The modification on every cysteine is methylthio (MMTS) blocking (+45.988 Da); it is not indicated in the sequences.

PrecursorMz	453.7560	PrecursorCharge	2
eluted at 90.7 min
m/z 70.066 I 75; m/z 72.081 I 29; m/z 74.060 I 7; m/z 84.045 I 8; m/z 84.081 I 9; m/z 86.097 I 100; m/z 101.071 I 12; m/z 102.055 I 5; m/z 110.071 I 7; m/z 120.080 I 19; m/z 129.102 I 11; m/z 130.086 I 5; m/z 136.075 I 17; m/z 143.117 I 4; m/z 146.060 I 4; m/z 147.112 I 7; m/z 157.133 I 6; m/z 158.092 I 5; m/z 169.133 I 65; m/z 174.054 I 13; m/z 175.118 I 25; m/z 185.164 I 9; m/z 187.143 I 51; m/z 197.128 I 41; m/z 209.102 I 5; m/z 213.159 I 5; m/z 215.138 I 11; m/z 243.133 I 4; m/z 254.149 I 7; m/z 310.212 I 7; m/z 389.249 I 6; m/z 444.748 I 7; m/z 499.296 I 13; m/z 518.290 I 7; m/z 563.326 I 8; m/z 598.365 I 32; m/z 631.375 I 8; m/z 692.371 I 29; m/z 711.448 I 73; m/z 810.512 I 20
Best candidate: TIELQFR
Est. probability: 0.80
Precursor neutral mass: 905.497 Da
Marked peaks: 74.060 a1, 84.045 imm. E-18, 86.097 imm. L/I, 101.071 imm. Q, 102.055 imm. E, 120.080 imm. F, 158.092 y1-17, 175.118 y1, 187.143 a2, 197.128 b2-18, 215.138 b2, 444.748 prec-18^2, 563.326 y4, 692.371 y5

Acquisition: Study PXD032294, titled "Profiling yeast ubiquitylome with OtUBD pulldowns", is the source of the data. Origin (species): Saccharomyces cerevisiae. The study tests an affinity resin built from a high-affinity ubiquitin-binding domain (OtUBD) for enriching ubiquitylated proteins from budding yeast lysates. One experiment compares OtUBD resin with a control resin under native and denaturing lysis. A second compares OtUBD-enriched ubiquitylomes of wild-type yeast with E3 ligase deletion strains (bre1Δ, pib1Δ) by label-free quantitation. Experimental condition: material: whole cell lysate, affinity pulldown eluate; medium: YPD; time: mid-exponential phase. Digest: trypsin. Spectra were acquired on Q Exactive.